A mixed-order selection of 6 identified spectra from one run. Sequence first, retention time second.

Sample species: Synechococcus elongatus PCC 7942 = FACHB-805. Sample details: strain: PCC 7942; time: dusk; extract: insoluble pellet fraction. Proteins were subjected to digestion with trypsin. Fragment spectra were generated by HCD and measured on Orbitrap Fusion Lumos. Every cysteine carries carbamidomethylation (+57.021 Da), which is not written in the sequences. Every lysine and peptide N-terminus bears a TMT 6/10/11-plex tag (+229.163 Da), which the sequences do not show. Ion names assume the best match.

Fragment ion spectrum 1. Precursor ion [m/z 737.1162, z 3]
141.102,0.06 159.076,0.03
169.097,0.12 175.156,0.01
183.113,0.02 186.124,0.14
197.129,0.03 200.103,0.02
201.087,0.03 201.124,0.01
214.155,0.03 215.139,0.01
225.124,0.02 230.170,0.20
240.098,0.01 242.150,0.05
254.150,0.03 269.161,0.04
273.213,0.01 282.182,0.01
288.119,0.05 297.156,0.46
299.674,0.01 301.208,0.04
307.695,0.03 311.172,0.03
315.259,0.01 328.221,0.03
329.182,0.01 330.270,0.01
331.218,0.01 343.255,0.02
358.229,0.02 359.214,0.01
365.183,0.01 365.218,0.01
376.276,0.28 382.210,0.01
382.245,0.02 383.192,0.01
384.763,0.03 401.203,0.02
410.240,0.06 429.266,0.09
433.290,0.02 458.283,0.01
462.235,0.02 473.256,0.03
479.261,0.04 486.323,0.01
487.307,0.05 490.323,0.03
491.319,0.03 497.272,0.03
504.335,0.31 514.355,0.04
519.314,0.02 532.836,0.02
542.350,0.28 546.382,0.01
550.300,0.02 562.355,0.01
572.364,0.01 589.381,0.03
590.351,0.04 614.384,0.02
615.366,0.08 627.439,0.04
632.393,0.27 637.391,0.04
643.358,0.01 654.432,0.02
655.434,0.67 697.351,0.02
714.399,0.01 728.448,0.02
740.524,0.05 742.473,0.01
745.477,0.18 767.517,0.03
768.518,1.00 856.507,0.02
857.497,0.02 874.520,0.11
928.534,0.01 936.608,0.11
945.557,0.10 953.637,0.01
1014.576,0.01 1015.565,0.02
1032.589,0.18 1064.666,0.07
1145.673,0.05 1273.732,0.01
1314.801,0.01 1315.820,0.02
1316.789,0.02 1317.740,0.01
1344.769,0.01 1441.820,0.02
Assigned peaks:
- 376.276: y1 +K
- 504.335: y2 +Q
- 632.393: y3 +Q
- 745.477: y4 +L
- 874.520: y5 +E
- 945.557: y6 +A
- 1032.589: y7 +S
- 1145.673: y8 +L
- 1273.732: y9 +Q
- 1344.769: y10 +A
- 1441.820: y11 +P
- 301.208: b1 +A
- 429.266: b2 +Q
- 542.350: b3 +L
- 655.434: b4 +L
- 768.518: b5 +I
- 936.608: b7 +PA
- 1064.666: b8 +Q
- 486.323: y2-H2O
- 487.307: y2-NH3
- 614.384: y3-H2O
- 615.366: y3-NH3
- 728.448: y4-NH3
- 856.507: y5-H2O
- 857.497: y5-NH3
- 928.534: y6-NH3
- 1014.576: y7-H2O
- 1015.565: y7-NH3
- 273.213: a1
- 514.355: a3
- 627.439: a4
- 740.524: a5
- 141.102: internal PA-CO
- 159.076: internal SA
- 169.097: internal PA
- 183.113: internal LS-H2O
- 200.103: internal AQ
- 201.087: internal AE
- 201.124: internal LS
- 214.155: internal QL-CO
- 242.150: internal QL
- 282.182: internal IPA
- 288.119: internal SAE
- 297.156: internal PAQ
- 311.172: internal QLS-H2O
- 329.182: internal QLS
- 401.203: internal LSAE
- 410.240: internal IPAQ
- 497.272: internal PAQLS
- 230.170: intact tag
Sequence: AQLLIPAQLSAELQQK
Posterior probability: 0.99
Retention time: 88.7 min

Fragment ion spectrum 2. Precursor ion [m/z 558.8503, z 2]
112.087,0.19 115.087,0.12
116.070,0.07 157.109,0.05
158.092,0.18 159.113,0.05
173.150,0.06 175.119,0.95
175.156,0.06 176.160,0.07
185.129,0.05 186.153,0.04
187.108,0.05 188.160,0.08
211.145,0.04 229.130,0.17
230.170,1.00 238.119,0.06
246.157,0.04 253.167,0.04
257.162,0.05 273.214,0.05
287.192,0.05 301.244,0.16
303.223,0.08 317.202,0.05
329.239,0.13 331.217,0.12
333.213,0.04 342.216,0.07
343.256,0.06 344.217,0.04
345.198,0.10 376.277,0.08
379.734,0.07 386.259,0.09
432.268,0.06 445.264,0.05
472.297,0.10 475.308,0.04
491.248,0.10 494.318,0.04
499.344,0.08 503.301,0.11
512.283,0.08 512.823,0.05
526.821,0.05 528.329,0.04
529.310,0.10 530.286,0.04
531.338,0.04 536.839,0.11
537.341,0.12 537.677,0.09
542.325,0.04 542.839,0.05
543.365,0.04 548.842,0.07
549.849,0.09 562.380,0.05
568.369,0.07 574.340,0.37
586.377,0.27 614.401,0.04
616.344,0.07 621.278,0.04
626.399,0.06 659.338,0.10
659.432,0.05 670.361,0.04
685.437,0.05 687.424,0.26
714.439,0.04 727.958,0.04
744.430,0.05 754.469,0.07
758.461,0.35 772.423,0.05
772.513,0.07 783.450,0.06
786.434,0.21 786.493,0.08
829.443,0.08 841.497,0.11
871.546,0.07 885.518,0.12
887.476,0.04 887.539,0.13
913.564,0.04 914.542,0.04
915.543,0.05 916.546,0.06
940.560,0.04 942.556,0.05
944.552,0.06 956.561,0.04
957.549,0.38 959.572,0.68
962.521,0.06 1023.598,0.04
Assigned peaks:
- 175.119: y1 +R
- 246.157: y2 +A
- 543.365: y5 +IAL
- 614.401: y6 +A
- 685.437: y7 +A
- 786.493: y8 +T
- 331.217: b1 +T
- 432.268: b2 +T
- 503.301: b3 +A
- 574.340: b4 +A
- 687.424: b5 +I
- 758.461: b6 +A
- 871.546: b7 +L
- 157.109: y1-H2O
- 158.092: y1-NH3
- 229.130: y2-NH3
- 342.216: y3-NH3
- 303.223: a1
- 475.308: a3
- 659.432: a5
- 549.849: precursor-H2O^2
- 112.087: imm. R-NH3
- 230.170: intact tag
Sequence: TTAAIALAR
Posterior probability: 0.99
Likely interfering peptide: TCPAIGLR/2 at m/z 558.82, with b2 491.248, y6 626.399, b4 659.338, b5 772.423, y7 786.434, b6 829.443
Retention time: 62.3 min

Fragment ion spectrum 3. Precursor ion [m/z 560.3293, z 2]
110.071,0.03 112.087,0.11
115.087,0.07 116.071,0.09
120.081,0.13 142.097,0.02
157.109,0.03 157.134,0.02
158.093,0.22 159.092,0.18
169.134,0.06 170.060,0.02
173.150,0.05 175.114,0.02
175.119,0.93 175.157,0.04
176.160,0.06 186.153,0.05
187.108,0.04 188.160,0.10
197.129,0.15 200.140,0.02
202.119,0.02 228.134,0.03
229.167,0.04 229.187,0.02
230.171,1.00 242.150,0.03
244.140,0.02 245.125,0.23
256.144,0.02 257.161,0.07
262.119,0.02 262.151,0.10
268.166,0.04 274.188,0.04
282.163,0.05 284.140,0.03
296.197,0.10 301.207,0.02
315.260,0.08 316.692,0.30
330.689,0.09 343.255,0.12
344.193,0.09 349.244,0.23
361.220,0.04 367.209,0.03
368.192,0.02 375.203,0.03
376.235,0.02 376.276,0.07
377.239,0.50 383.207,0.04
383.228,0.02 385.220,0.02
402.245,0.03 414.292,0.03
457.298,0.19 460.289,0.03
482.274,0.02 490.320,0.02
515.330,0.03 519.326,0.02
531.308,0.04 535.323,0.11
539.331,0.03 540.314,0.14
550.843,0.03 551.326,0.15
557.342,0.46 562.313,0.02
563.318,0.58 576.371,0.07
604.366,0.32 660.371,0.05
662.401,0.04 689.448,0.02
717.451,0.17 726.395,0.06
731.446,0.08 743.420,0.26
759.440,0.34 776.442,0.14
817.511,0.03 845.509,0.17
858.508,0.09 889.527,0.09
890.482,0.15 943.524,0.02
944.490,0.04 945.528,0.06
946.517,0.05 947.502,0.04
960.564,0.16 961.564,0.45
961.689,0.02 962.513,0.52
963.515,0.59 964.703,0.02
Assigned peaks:
- 175.119: y1 +R
- 262.151: y2 +S
- 361.220: y3 +V
- 460.289: y4 +V
- 557.342: y5 +P
- 743.420: y6 +W
- 377.239: b1 +F
- 563.318: b2 +W
- 660.371: b3 +P
- 759.440: b4 +V
- 858.508: b5 +V
- 157.109: y1-H2O
- 158.093: y1-NH3
- 244.140: y2-H2O
- 245.125: y2-NH3
- 344.193: y3-NH3
- 539.331: y5-H2O
- 540.314: y5-NH3
- 726.395: y6-NH3
- 349.244: a1
- 535.323: a2
- 731.446: a4
- 551.326: precursor-H2O^2
- 169.134: internal PV-CO
- 187.108: internal VS
- 197.129: internal PV
- 256.144: internal WP-CO
- 284.140: internal WP
- 296.197: internal PVV
- 383.207: internal WPV
- 383.228: internal PVVS
- 482.274: internal WPVV
- 112.087: imm. R-NH3
- 120.081: imm. F
- 159.092: imm. W
- 230.171: intact tag
Sequence: FWPVVSR
Posterior probability: 0.99
Likely interfering peptide: LNFLQVR/2 at m/z 559.85, with y2 274.188, y3 402.245, b2 457.298, y4 515.330, b3 604.366, y5 662.401, b4 717.451, y6 776.442, b5 845.509
Retention time: 78.8 min

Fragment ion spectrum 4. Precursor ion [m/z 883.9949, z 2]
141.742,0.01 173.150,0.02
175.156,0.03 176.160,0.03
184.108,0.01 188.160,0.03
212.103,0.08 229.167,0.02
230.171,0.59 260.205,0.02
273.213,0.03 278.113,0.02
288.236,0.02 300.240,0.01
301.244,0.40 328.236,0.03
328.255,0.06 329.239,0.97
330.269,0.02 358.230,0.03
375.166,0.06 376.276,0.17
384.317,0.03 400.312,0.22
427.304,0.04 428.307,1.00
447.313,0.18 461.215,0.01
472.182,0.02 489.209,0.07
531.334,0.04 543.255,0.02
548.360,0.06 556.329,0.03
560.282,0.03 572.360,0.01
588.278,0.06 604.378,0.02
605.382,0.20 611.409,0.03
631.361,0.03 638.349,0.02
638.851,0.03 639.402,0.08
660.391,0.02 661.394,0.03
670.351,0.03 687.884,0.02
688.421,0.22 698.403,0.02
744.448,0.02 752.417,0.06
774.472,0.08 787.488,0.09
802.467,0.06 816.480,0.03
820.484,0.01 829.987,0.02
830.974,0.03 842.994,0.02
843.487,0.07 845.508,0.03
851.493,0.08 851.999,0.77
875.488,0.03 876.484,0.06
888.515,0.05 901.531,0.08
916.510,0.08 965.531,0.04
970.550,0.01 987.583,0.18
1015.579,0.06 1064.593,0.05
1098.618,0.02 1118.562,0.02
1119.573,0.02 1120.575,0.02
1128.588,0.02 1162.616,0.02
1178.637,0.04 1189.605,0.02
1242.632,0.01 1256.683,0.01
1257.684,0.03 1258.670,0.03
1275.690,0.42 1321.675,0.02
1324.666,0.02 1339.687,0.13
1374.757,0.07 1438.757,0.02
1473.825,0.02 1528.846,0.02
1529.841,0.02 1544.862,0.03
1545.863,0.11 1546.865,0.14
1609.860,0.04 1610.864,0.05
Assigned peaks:
- 376.276: y1 +K
- 447.313: y2 +A
- 548.360: y3 +T
- 605.382: y4 +G
- 752.417: y5 +M(ox)
- 851.493: y6 +V
- 965.531: y7 +N
- 1128.588: y8 +Y
- 1242.632: y9 +N
- 1339.687: y10 +P
- 670.351: y10^2
- 1438.757: y11 +V
- 329.239: b1 +V
- 428.307: b2 +V
- 639.402: b4 +PN
- 802.467: b5 +Y
- 916.510: b6 +N
- 1015.579: b7 +V
- 1162.616: b8 +M(ox)
- 531.334: y3-NH3
- 688.421: y5-CH4SO
- 787.488: y6-CH4SO
- 901.531: y7-CH4SO
- 1064.593: y8-CH4SO
- 1178.637: y9-CH4SO
- 1275.690: y10-CH4SO
- 1321.675: y10-H2O
- 638.349: y10-CH4SO^2
- 1374.757: y11-CH4SO
- 1098.618: b8-CH4SO
- 1256.683: b10-CH4SO
- 301.244: a1
- 400.312: a2
- 611.409: a4
- 774.472: a5
- 888.515: a6
- 987.583: a7
- 851.999: precursor-CH4SO^2
- 875.488: precursor-NH3^2
- 184.108: internal PN-CO
- 212.103: internal PN
- 278.113: internal NY
- 375.166: internal PNY
- 489.209: internal PNYN
- 588.278: internal PNYNV
- 230.171: intact tag
- 638.851: y10-CH4SO^2 isotope
Sequence: VVPNYNVM(ox)GTAK
Posterior probability: 0.99
Retention time: 64.3 min

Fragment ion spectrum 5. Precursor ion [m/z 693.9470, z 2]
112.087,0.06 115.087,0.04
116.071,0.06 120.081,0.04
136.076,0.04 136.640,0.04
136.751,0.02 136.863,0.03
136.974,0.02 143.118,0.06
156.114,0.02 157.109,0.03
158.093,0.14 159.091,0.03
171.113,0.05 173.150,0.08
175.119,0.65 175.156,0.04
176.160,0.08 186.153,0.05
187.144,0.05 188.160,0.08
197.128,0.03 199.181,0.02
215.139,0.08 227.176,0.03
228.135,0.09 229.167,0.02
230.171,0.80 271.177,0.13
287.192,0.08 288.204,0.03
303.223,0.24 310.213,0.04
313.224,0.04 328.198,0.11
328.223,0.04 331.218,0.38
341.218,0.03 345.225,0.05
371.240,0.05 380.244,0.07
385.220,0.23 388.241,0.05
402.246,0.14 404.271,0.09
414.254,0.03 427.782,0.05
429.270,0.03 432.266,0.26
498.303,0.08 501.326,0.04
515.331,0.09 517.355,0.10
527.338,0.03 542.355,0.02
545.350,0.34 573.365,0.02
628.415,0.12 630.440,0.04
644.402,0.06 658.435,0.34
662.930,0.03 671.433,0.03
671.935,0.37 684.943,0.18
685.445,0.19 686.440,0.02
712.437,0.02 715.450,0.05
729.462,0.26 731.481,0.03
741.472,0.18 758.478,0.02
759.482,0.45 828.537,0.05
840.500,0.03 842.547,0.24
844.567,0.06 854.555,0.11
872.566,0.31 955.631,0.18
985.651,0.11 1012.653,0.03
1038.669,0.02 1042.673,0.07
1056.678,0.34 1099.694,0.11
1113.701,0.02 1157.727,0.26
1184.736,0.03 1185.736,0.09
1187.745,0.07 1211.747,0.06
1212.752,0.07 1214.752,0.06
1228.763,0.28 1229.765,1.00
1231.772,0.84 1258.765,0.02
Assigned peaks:
- 175.119: y1 +R
- 288.204: y2 +L
- 345.225: y3 +G
- 402.246: y4 +G
- 515.331: y5 +I
- 628.415: y6 +L
- 729.462: y7 +T
- 842.547: y8 +L
- 955.631: y9 +L
- 1056.678: y10 +T
- 331.218: b1 +T
- 432.266: b2 +T
- 545.350: b3 +L
- 658.435: b4 +L
- 759.482: b5 +T
- 872.566: b6 +L
- 985.651: b7 +I
- 1042.673: b8 +G
- 1099.694: b9 +G
- 157.109: y1-H2O
- 158.093: y1-NH3
- 271.177: y2-NH3
- 328.198: y3-NH3
- 385.220: y4-NH3
- 498.303: y5-NH3
- 712.437: y7-NH3
- 1038.669: y10-H2O
- 414.254: b2-H2O
- 527.338: b3-H2O
- 741.472: b5-H2O
- 854.555: b6-H2O
- 303.223: a1
- 404.271: a2
- 517.355: a3
- 630.440: a4
- 731.481: a5
- 844.567: a6
- 684.943: precursor-H2O^2
- 143.118: internal IG-CO
- 171.113: internal IG
- 187.144: internal TL-CO
- 197.128: internal TL-H2O
- 199.181: internal LL-CO
- 215.139: internal TL
- 227.176: internal LL
- 228.135: internal IGG
- 310.213: internal TLL-H2O
- 328.223: internal TLL
- 341.218: internal LIGG
- 429.270: internal TLLT
- 112.087: imm. R-NH3
- 230.171: intact tag
- 685.445: precursor-H2O^2 isotope
Sequence: TTLLTLIGGLR
Posterior probability: 0.99
Retention time: 95.3 min

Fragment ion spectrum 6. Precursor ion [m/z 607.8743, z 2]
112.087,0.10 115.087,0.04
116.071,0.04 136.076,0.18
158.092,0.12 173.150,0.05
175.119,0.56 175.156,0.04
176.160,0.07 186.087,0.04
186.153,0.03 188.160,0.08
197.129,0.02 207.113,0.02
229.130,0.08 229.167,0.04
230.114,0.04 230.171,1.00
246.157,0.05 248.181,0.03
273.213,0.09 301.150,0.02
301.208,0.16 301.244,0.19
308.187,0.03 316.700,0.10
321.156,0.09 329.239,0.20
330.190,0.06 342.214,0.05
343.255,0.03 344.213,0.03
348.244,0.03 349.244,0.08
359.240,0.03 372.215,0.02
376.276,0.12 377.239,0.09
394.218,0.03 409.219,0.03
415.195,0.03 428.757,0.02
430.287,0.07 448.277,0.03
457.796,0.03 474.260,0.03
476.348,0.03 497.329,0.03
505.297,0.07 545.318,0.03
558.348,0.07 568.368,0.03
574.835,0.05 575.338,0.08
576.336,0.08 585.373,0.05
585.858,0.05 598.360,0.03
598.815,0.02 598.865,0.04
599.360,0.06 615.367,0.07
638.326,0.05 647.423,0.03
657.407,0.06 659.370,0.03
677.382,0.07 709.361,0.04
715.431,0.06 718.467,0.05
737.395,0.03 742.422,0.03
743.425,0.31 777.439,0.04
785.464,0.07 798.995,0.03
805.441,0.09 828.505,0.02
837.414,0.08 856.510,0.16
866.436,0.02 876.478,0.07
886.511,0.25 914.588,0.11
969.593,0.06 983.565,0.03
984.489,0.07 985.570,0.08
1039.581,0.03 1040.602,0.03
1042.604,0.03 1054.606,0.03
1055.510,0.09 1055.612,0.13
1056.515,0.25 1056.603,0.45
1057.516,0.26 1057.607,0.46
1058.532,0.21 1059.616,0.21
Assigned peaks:
- 175.119: y1 +R
- 246.157: y2 +A
- 359.240: y3 +L
- 657.407: y6 +GQI
- 785.464: y7 +Q
- 886.511: y8 +T
- 329.239: b1 +V
- 430.287: b2 +T
- 558.348: b3 +Q
- 615.367: b4 +G
- 743.425: b5 +Q
- 856.510: b6 +I
- 969.593: b7 +L
- 158.092: y1-NH3
- 229.130: y2-NH3
- 342.214: y3-NH3
- 301.244: a1
- 715.431: a5
- 828.505: a6
- 598.865: precursor-H2O^2
- 599.360: precursor-NH3^2
- 415.195: internal TQGQ
- 112.087: imm. R-NH3
- 230.171: intact tag
Sequence: VTQGQILAR
Posterior probability: 0.99
Likely interfering peptide: FQATQAYR/2 at m/z 607.33, with y3 409.219, b2 505.297, b3 576.336, y5 638.326, b4 677.382, y6 709.361, b5 805.441, y7 837.414, b6 876.478
Retention time: 60.6 min